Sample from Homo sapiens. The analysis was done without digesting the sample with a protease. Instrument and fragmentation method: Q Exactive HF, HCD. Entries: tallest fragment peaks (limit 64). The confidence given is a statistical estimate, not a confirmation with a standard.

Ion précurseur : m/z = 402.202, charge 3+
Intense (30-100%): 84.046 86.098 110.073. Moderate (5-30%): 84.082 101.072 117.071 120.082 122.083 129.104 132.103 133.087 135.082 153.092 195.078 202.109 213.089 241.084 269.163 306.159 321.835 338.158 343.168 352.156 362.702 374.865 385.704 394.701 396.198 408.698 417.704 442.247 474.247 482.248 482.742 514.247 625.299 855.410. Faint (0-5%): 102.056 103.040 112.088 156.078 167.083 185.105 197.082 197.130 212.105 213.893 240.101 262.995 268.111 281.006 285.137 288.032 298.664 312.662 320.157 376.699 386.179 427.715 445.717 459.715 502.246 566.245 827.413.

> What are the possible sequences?
QEIRDM[Oxidation]FHL [0.99]

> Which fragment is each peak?
imm(L/I) = 86.098 | imm(H) = 110.073 | imm(E-H2O) = 84.046 | imm(F) = 120.082 | y1+ = 132.103 | y6-CH4SO++ = 385.704 | y6++ = 417.704 | y2+ = 269.163 | y7-CH4SO++ = 442.247 | precursor-H2O+++ = 396.198 | y7++ = 474.247 | a1+ = 101.072 | b2-NH3+ = 241.084 | b5-NH3+ = 625.299 | y6-H2O++ = 408.698 | imm(E) = 102.056 | b5-H2O++ = 312.662 | internal RDM[Oxidation]F = 566.245 | imm(R-NH3) = 112.088 | b2-H2O+ = 240.101 | b6-H2O++ = 386.179 | internal FH = 285.137 | b7-H2O++ = 459.715

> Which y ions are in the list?
y1, y2, y6 and y7.